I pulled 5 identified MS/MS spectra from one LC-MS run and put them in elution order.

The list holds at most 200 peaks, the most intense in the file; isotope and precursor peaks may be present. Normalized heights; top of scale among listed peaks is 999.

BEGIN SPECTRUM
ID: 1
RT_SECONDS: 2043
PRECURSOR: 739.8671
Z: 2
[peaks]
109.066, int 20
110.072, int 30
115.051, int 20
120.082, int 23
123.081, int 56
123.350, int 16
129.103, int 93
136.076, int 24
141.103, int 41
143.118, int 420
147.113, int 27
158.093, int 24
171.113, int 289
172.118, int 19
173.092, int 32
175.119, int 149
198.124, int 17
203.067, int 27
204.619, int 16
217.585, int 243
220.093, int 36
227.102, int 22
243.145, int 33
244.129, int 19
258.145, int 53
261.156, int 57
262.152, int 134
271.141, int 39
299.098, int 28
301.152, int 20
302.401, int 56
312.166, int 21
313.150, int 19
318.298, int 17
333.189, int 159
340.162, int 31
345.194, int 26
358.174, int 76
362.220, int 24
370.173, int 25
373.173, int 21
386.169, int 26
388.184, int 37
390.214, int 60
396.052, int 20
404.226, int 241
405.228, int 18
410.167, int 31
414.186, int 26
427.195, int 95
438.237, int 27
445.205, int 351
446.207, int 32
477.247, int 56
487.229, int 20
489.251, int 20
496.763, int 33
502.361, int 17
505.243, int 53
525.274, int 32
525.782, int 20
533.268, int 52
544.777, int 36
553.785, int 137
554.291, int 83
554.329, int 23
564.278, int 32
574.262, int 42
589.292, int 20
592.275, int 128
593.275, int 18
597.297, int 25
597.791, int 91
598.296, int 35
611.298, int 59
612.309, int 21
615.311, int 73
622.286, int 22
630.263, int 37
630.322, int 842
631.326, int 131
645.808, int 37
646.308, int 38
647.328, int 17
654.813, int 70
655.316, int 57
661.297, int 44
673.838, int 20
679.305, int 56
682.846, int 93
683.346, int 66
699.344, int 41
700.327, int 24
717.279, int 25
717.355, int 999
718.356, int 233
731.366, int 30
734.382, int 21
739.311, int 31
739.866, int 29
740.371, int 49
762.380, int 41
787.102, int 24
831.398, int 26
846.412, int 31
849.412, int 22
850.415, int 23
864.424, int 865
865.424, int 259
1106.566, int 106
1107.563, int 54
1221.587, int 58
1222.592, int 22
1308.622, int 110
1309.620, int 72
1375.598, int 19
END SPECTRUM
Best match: AVSDK[GG]FSPEAASR (prob. 0.99)
Theoretical neutral mass: 1477.7161 Da
Precursor error: +2.4 ppm
Share of listed intensity explained: 78%
Species: Homo sapiens
Precursor neutral mass: 1477.720 Da
Stretches of unproven order: A1-V2
Peaks accounted for: 175.119 is y1+; 262.152 is y2+; 333.189 is y3+; 404.226 is y4+; 533.268 is y5+; 630.322 is y6+; 717.355 is y7+; 864.424 is y8+; 1106.566 is y9+; 553.785 is y9++; 1221.587 is y10+; 611.298 is y10++; 1308.622 is y11+; 654.813 is y11++; 171.113 is b2+; 258.145 is b3+; 373.173 is b4+; 615.311 is b5+; 762.380 is b6+; 849.412 is b7+; 158.093 is y1-NH3+; 612.309 is y6-H2O+; 699.344 is y7-H2O+; 700.327 is y7-NH3+; 846.412 is y8-H2O+; 544.777 is y9-H2O++; 645.808 is y11-H2O++; 597.297 is b5-H2O+; 831.398 is b7-H2O+; 143.118 is a2+; 734.382 is a6+; 739.866 is precursor++; 203.067 is SD internal; 227.102 is PE internal; 358.174 is DK[GG] internal; 362.220 is K[GG]F-CO internal; 390.214 is K[GG]F internal; 427.195 is SDK[GG]-H2O internal; 445.205 is SDK[GG] internal; 477.247 is K[GG]FS internal; 505.243 is DK[GG]F internal; 592.275 is SDK[GG]F internal; 120.082 is Imm-F; 172.118 is b2+ isotope; 405.228 is y4+ isotope; 446.207 is SDK[GG] internal isotope; 554.291 is y9++ isotope; 593.275 is SDK[GG]F internal isotope; 631.326 is y6+ isotope; 646.308 is y11-H2O++ isotope; 655.316 is y11++ isotope; 718.356 is y7+ isotope; 740.371 is precursor++ isotope; 850.415 is b7+ isotope; 865.424 is y8+ isotope; 1107.563 is y9+ isotope; 1222.592 is y10+ isotope; 1309.620 is y11+ isotope

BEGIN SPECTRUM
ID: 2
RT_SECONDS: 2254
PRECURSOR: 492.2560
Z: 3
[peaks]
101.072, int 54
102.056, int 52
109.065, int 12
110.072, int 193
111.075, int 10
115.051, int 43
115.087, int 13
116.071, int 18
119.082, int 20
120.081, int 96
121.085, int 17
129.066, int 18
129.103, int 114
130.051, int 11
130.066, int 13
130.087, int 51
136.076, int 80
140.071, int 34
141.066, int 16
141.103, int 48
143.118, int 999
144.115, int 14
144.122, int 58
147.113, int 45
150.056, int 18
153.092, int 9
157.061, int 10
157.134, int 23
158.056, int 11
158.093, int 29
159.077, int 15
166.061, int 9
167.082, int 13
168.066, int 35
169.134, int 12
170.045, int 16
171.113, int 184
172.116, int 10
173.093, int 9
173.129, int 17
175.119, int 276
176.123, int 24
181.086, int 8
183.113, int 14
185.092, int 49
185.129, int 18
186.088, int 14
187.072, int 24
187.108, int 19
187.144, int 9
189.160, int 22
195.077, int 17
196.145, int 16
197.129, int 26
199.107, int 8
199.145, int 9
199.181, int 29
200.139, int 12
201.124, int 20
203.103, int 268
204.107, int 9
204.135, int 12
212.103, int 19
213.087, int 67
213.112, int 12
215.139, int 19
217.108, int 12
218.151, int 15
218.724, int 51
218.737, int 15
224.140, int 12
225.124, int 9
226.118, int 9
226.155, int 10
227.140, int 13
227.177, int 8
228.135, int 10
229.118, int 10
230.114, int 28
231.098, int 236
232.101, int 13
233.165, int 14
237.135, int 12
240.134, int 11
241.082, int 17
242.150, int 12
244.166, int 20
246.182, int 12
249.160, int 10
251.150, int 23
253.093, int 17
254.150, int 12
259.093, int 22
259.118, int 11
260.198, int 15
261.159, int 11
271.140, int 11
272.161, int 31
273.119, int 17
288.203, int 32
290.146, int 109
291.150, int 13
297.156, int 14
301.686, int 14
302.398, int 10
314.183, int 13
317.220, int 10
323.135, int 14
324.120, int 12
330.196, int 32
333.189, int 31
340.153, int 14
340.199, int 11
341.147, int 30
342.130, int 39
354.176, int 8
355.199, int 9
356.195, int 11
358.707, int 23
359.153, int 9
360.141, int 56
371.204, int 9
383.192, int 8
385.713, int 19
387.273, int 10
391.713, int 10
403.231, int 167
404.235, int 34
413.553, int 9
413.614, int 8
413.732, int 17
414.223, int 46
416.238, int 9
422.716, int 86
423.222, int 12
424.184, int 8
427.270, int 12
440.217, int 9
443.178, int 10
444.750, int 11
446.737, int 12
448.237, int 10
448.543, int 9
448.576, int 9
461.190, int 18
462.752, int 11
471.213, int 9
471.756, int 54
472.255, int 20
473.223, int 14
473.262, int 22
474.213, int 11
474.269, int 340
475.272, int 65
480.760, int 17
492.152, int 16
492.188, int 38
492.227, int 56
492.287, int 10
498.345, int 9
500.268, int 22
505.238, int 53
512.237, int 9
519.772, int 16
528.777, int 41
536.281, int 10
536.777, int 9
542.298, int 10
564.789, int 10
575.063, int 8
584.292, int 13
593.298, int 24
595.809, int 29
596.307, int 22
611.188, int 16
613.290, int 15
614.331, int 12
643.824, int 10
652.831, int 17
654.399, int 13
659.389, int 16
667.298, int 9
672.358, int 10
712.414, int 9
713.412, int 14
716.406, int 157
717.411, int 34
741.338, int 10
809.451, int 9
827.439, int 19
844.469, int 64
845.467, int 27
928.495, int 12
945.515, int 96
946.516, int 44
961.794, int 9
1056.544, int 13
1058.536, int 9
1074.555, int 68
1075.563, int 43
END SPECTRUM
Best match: GITEETQK[GG]ALDR (prob. 0.99)
Theoretical neutral mass: 1473.7423 Da
Precursor error: +2.6 ppm
Share of listed intensity explained: 62%
Species: Homo sapiens
Precursor neutral mass: 1473.746 Da
Stretches of unproven order: G1-I2
Peaks accounted for: 175.119 is y1+; 290.146 is y2+; 403.231 is y3+; 474.269 is y4+; 716.406 is y5+; 358.707 is y5++; 844.469 is y6+; 945.515 is y7+; 473.262 is y7++; 1074.555 is y8+; 652.831 is y10++; 171.113 is b2+; 272.161 is b3+; 158.093 is y1-NH3+; 273.119 is y2-NH3+; 827.439 is y6-NH3+; 413.732 is y6-H2O++; 414.223 is y6-NH3++; 928.495 is y7-NH3+; 1056.544 is y8-H2O+; 528.777 is y8-H2O++; 593.298 is y9-H2O++; 643.824 is y10-H2O++; 254.150 is b3-H2O+; 383.192 is b4-H2O+; 512.237 is b5-H2O+; 613.290 is b6-H2O+; 741.338 is b7-H2O+; 143.118 is a2+; 244.166 is a3+; 157.134 is AL-CO internal; 185.129 is AL internal; 187.144 is IT-CO internal; 197.129 is IT-H2O internal; 201.124 is LD-CO internal; 203.103 is TE-CO internal; 212.103 is TQ-H2O internal; 213.087 is TE-H2O internal; 215.139 is IT internal; 229.118 is LD internal; 230.114 is TQ internal; 231.098 is TE internal; 241.082 is EE-H2O internal; 259.093 is EE internal; 314.183 is K[GG]A internal; 342.130 is TEE-H2O internal; 360.141 is TEE internal; 371.204 is QK[GG] internal; 427.270 is K[GG]AL internal; 461.190 is TEET internal; 472.255 is TQK[GG] internal; 473.223 is ITEE internal; 542.298 is K[GG]ALD internal; 101.072 is Imm-Q; 102.056 is Imm-E; 144.122 is a2+ isotope; 172.116 is b2+ isotope; 176.123 is y1+ isotope; 204.107 is TE-CO internal isotope; 232.101 is TE internal isotope; 291.150 is y2+ isotope; 404.235 is y3+ isotope; 475.272 is y4+ isotope; 717.411 is y5+ isotope; 845.467 is y6+ isotope; 946.516 is y7+ isotope; 1075.563 is y8+ isotope

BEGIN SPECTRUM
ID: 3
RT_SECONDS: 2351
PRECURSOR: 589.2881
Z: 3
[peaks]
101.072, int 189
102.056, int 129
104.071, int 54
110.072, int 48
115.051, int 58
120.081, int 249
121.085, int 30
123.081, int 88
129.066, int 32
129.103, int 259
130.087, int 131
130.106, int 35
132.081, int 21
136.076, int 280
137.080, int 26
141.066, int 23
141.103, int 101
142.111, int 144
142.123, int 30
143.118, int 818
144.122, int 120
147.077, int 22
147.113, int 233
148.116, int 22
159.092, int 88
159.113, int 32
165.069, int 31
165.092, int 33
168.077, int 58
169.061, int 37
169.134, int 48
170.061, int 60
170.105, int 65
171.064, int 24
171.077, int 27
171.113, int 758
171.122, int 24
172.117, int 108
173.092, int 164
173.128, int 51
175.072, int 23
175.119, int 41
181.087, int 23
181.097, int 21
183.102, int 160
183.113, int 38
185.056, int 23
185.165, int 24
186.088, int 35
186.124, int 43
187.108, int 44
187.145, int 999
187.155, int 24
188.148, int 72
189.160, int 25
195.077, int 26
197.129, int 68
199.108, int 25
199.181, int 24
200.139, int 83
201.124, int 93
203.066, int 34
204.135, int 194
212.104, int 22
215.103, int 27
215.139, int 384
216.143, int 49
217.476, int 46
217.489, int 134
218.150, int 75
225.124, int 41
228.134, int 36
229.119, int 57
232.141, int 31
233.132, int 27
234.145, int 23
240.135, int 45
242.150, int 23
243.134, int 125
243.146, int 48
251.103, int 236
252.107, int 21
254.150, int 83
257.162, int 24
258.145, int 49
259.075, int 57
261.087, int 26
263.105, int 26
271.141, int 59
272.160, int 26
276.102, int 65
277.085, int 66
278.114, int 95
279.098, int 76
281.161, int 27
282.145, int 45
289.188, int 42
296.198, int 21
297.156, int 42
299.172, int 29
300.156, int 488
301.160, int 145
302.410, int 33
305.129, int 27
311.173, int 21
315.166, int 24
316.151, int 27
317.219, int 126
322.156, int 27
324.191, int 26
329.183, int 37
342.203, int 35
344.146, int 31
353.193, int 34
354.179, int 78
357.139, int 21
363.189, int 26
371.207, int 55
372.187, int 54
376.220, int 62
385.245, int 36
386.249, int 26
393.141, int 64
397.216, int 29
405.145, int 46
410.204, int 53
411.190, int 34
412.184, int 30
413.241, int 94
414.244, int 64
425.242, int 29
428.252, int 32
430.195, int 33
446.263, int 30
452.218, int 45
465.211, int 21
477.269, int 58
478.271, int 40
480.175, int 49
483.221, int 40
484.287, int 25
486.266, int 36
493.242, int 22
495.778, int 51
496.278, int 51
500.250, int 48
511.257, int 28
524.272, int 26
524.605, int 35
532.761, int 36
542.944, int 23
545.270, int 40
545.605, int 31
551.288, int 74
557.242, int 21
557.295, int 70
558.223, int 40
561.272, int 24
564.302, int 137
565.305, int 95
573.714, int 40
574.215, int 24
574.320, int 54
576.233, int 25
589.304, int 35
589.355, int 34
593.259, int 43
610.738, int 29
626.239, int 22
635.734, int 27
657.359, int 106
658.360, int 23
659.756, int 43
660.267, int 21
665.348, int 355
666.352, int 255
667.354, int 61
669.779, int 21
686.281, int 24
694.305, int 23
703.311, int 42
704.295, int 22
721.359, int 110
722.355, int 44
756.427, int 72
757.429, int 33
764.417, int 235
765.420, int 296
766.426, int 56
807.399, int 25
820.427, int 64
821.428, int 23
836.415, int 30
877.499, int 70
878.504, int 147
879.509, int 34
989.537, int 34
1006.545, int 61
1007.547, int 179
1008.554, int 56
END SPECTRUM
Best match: QGIEM[Oxidation]EK[GG]VM[Oxidation]QELGK (prob. 0.90)
Theoretical neutral mass: 1764.8386 Da
Precursor error: +2.2 ppm
Share of listed intensity explained: 16%
Species: Homo sapiens
Precursor neutral mass: 1764.842 Da
Stretches of unproven order: Q1-G2, E4-E6
Peaks accounted for: 147.113 is y1+; 204.135 is y2+; 317.219 is y3+; 159.113 is y3++; 446.263 is y4+; 574.320 is y5+; 721.359 is y6+; 820.427 is y7+; 186.088 is b2+; 299.172 is b3+; 704.295 is b6+; 129.103 is y1-H2O+; 130.087 is y1-NH3+; 186.124 is y2-H2O+; 187.108 is y2-NH3+; 428.252 is y4-H2O+; 557.295 is y5-NH3+; 657.359 is y6-CH4SO+; 756.427 is y7-CH4SO+; 168.077 is b2-H2O+; 169.061 is b2-NH3+; 281.161 is b3-H2O+; 282.145 is b3-NH3+; 410.204 is b4-H2O+; 411.190 is b4-NH3+; 557.242 is b5-H2O+; 558.223 is b5-NH3+; 686.281 is b6-H2O+; 465.211 is b7-NH3++; 101.072 is a1+; 102.056 is Imm-E; 130.106 is y1-H2O+ isotope; 148.116 is y1+ isotope; 658.360 is y6-CH4SO+ isotope; 757.429 is y7-CH4SO+ isotope; 821.428 is y7+ isotope

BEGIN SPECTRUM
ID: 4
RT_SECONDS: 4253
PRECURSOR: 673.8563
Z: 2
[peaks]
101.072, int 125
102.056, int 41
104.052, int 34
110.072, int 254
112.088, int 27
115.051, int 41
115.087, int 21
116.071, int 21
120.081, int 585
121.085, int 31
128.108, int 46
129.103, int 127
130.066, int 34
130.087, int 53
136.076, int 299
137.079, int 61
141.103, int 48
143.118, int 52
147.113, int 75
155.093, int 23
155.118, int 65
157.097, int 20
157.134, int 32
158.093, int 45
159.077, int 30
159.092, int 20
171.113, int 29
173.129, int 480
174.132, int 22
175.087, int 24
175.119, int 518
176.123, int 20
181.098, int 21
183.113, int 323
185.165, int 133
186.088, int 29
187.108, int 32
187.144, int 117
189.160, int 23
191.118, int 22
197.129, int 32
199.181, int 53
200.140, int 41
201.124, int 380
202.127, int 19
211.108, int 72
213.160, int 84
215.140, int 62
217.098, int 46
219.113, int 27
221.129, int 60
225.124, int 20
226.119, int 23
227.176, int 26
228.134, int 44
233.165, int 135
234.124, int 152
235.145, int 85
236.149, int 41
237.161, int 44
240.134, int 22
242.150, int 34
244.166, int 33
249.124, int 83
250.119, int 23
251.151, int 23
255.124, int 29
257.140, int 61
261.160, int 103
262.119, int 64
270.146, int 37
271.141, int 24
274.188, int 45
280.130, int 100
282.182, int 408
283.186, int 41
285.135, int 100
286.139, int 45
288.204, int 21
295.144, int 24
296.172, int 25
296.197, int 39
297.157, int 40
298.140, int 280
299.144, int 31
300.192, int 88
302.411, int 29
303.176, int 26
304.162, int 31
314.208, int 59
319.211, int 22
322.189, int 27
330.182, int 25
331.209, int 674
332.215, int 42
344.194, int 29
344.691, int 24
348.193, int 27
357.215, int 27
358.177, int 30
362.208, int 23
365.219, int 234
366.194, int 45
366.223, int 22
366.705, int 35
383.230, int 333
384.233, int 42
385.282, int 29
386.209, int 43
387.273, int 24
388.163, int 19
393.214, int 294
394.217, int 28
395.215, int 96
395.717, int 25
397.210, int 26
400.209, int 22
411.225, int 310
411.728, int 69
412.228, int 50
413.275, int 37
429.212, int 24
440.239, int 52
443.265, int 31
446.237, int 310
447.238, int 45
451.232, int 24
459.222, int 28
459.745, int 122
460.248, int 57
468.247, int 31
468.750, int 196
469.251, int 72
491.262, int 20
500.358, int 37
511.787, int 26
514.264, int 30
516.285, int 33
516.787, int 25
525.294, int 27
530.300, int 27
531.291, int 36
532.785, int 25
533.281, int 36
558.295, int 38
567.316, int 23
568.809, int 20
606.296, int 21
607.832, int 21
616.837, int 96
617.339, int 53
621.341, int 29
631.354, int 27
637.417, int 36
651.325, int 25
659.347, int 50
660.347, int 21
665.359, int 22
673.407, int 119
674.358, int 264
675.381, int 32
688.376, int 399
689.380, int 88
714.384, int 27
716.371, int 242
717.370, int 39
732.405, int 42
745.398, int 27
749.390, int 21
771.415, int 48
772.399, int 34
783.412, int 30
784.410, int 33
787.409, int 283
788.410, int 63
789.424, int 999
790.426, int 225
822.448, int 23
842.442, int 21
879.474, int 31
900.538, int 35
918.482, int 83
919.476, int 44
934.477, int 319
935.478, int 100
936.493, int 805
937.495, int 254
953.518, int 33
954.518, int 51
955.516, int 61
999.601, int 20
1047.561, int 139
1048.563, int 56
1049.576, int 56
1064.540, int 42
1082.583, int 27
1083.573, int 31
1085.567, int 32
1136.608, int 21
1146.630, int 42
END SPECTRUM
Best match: [Gln->pyro-Glu]-QVSLFTK[GG]DGVR (prob. 0.99)
Theoretical neutral mass: 1345.6990 Da
Precursor error: -0.7 ppm
Share of listed intensity explained: 52%
Species: Homo sapiens
Precursor neutral mass: 1345.698 Da
Stretches of unproven order: Q1-V2
Peaks accounted for: 175.119 is y1+; 274.188 is y2+; 331.209 is y3+; 446.237 is y4+; 688.376 is y5+; 344.691 is y5++; 789.424 is y6+; 395.215 is y6++; 936.493 is y7+; 468.750 is y7++; 1049.576 is y8+; 525.294 is y8++; 1136.608 is y9+; 568.809 is y9++; 211.108 is b2+; 298.140 is b3+; 411.225 is b4+; 558.295 is b5+; 659.347 is b6+; 158.093 is y1-NH3+; 429.212 is y4-NH3+; 771.415 is y6-H2O+; 772.399 is y6-NH3+; 386.209 is y6-H2O++; 918.482 is y7-H2O+; 459.745 is y7-H2O++; 516.285 is y8-H2O++; 280.130 is b3-H2O+; 393.214 is b4-H2O+; 183.113 is a2+; 270.146 is a3+; 383.230 is a4+; 530.300 is a5+; 129.103 is GV-CO internal; 157.097 is GV internal; 187.108 is VS internal; 221.129 is FT-CO internal; 233.165 is LF-CO internal; 249.124 is FT internal; 261.160 is LF internal; 330.182 is SLF-H2O internal; 344.194 is TK[GG] internal; 348.193 is SLF internal; 362.208 is LFT internal; 459.222 is TK[GG]D internal; 491.262 is FTK[GG] internal; 514.264 is K[GG]DGV internal; 101.072 is Imm-Q; 112.088 is Imm-R-NH3; 120.081 is Imm-F; 121.085 is Imm-F isotope; 176.123 is y1+ isotope; 299.144 is b3+ isotope; 332.215 is y3+ isotope; 384.233 is a4+ isotope; 394.217 is b4-H2O+ isotope; 395.717 is y6++ isotope; 412.228 is b4+ isotope; 447.238 is y4+ isotope; 460.248 is y7-H2O++ isotope; 469.251 is y7++ isotope; 516.787 is y8-H2O++ isotope; 660.347 is b6+ isotope; 689.380 is y5+ isotope; 790.426 is y6+ isotope; 937.495 is y7+ isotope
Probable co-eluting peptide: VTVLFAGQNIER (2+), giving 201.124 is b2+; 300.192 is b3+; 304.162 is y2+; 413.275 is b4+; 531.291 is y4+; 716.371 is y6+; 787.409 is y7+; 934.477 is y8+; 1047.561 is y9+; 1146.630 is y10+

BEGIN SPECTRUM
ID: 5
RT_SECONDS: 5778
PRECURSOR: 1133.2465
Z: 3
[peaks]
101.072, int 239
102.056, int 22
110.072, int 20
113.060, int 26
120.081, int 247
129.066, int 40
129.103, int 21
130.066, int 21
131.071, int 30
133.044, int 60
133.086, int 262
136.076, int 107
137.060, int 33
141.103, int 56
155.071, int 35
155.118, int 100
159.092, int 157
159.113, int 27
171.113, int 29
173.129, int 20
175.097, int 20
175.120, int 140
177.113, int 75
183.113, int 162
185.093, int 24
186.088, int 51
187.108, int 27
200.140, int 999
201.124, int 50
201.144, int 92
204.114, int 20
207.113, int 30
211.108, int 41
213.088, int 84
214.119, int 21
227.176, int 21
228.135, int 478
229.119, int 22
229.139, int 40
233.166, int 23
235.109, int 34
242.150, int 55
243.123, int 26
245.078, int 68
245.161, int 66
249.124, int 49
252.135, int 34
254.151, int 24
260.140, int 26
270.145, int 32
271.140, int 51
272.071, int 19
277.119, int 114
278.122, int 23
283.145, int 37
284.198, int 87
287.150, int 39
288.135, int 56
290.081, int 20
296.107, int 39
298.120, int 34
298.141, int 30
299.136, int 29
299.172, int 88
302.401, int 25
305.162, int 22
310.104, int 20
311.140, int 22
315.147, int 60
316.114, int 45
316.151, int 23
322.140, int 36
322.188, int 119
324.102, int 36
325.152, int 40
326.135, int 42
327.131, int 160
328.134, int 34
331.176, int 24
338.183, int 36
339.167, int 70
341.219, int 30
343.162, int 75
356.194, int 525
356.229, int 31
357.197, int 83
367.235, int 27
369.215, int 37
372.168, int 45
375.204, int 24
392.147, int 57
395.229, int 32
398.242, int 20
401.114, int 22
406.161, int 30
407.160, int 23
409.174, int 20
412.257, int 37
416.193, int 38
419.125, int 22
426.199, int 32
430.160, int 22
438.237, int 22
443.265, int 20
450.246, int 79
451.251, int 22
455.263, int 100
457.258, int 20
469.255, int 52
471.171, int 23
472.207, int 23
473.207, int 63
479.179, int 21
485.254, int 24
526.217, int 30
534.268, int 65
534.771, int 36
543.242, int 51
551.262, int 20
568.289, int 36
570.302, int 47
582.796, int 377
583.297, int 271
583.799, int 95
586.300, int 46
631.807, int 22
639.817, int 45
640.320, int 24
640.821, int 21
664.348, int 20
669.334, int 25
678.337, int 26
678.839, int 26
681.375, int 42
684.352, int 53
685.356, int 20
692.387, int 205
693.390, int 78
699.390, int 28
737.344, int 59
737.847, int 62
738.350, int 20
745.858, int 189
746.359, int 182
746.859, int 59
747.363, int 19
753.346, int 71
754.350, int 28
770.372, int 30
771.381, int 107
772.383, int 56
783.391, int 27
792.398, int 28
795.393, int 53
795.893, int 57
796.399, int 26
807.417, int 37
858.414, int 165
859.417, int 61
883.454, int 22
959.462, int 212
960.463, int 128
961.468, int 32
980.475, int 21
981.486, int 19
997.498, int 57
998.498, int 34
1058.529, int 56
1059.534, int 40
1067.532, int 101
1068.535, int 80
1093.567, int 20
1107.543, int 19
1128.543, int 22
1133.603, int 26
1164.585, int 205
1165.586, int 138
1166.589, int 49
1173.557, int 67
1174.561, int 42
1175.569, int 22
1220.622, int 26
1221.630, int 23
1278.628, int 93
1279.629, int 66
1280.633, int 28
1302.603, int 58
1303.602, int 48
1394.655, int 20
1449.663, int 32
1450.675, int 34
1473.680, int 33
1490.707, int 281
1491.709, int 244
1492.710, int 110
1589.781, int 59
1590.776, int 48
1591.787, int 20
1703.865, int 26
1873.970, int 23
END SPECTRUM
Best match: NIQVDEANLLTWQGLIVPDNPPYDK[GG]GAFR (prob. 0.99)
Theoretical neutral mass: 3396.7103 Da
Precursor error: +2.2 ppm
Share of listed intensity explained: 66%
Species: Homo sapiens
Precursor neutral mass: 3396.718 Da
Stretches of unproven order: N1-I2, D5-A7, N8-L9, L10-I16, P18-D19, P22-Y23, G26-A27
Peaks accounted for: 175.120 is y1+; 322.188 is y2+; 450.246 is y4+; 692.387 is y5+; 807.417 is y6+; 1067.532 is y8+; 534.268 is y8++; 1164.585 is y9+; 582.796 is y9++; 1278.628 is y10+; 639.817 is y10++; 1490.707 is y12+; 745.858 is y12++; 1589.781 is y13+; 795.393 is y13++; 228.135 is b2+; 356.194 is b3+; 455.263 is b4+; 770.372 is b7+; 997.498 is b9+; 305.162 is y2-NH3+; 1473.680 is y12-NH3+; 737.344 is y12-NH3++; 211.108 is b2-NH3+; 338.183 is b3-H2O+; 339.167 is b3-NH3+; 438.237 is b4-NH3+; 753.346 is b7-NH3+; 980.475 is b9-NH3+; 200.140 is a2+; 129.066 is GA internal; 171.113 is GL internal; 185.093 is PD-CO internal; 186.088 is AN internal; 213.088 is PD internal; 227.176 is LL internal; 242.150 is IQ internal; 245.078 is DE internal; 260.140 is TW-CO internal; 284.198 is GLI internal; 287.150 is WQ-CO internal; 288.135 is TW internal; 299.172 is ANL internal; 315.147 is WQ internal; 316.114 is DEA internal; 327.131 is PDN internal; 341.219 is IQV internal; 343.162 is QVD internal; 372.168 is WQG internal; 412.257 is ANLL internal; 416.193 is TWQ internal; 426.199 is VPDN internal; 430.160 is DEAN internal; 472.207 is QVDE internal; 473.207 is PPYD internal; 485.254 is WQGL internal; 101.072 is Imm-Q; 102.056 is Imm-E; 120.081 is Imm-F; 136.076 is Imm-Y; 159.092 is Imm-W; 201.144 is a2+ isotope; 229.139 is b2+ isotope; 316.151 is WQ internal isotope; 328.134 is PDN internal isotope; 357.197 is b3+ isotope; 451.251 is y4+ isotope; 534.771 is y8++ isotope; 583.297 is y9++ isotope; 583.799 is y9++ 2nd isotope; 640.320 is y10++ isotope; 640.821 is y10++ 2nd isotope; 693.390 is y5+ isotope; 737.847 is y12-NH3++ isotope; 738.350 is y12-NH3++ 2nd isotope; 746.359 is y12++ isotope; 746.859 is y12++ 2nd isotope; 747.363 is y12++ 3rd isotope; 754.350 is b7-NH3+ isotope; 795.893 is y13++ isotope; 796.399 is y13++ 2nd isotope; 981.486 is b9-NH3+ isotope; 998.498 is b9+ isotope; 1068.535 is y8+ isotope; 1165.586 is y9+ isotope; 1166.589 is y9+ 2nd isotope; 1279.629 is y10+ isotope; 1280.633 is y10+ 2nd isotope; 1491.709 is y12+ isotope; 1492.710 is y12+ 2nd isotope; 1590.776 is y13+ isotope; 1591.787 is y13+ 2nd isotope

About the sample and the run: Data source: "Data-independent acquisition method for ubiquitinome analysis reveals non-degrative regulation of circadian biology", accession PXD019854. Organism(s): Homo sapiens. Conditions of this sample: strain: U2OS; material: cells; treatment: MG132 (proteasome inhibitor); dose: 10 µM; time: 4 h; medium: DMEM with 10% fetal bovine serum; extract: diGly (K-ε-GG) antibody enrichment; fraction: pool P2. Digestion protease: trypsin. These are HCD spectra acquired on Q Exactive.